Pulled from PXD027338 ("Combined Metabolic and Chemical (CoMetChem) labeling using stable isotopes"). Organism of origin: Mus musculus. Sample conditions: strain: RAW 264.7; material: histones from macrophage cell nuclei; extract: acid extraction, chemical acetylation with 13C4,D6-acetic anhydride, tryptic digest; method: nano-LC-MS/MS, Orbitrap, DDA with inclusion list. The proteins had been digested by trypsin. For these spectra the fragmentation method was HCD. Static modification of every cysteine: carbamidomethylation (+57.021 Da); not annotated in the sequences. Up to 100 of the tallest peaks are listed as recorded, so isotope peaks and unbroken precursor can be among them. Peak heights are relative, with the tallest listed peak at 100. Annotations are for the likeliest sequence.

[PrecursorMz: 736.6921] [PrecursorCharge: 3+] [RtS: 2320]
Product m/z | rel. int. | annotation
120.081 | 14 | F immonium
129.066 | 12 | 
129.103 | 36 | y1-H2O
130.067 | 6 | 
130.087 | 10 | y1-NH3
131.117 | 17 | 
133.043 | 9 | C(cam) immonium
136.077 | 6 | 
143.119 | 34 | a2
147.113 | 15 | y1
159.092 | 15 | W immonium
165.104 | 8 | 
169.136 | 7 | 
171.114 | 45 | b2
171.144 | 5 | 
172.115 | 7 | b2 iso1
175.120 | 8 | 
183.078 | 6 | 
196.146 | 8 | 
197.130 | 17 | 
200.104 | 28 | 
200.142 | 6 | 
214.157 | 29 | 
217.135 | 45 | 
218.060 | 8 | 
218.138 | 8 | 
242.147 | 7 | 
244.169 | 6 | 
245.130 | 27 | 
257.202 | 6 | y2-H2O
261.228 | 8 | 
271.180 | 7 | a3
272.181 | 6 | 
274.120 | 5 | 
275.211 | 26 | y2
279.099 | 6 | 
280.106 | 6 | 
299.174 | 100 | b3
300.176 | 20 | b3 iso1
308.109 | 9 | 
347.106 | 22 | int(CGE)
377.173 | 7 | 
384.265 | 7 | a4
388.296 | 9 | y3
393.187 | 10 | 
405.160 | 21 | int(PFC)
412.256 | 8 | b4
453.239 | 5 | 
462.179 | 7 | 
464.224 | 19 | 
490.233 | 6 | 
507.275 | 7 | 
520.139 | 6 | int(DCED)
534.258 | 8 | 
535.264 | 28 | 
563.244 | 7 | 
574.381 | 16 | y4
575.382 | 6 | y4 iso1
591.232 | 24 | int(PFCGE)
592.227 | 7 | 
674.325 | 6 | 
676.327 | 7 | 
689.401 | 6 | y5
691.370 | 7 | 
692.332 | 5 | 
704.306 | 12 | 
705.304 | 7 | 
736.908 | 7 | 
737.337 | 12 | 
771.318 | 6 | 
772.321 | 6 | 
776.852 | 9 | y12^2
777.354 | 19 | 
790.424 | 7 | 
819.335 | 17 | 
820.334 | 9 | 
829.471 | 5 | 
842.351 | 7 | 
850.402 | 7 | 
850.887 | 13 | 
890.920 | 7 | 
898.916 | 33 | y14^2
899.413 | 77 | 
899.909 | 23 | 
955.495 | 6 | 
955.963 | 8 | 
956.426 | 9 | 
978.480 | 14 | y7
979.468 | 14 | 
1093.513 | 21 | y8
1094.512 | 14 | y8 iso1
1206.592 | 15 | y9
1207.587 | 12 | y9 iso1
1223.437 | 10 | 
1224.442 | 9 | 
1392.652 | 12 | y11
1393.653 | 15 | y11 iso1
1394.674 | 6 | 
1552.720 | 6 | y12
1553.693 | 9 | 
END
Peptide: VAQIPFCGEIDCEDWIKK
Chance of being right: 0.99
Calculated mass: 2207.0391 Da
Share of listed intensity explained: 45%
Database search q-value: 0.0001
From protein: Bifunctional glutamate/proline--tRNA ligase (Eprs1, Q8CGC7)
Precursor neutral mass: 2207.054 Da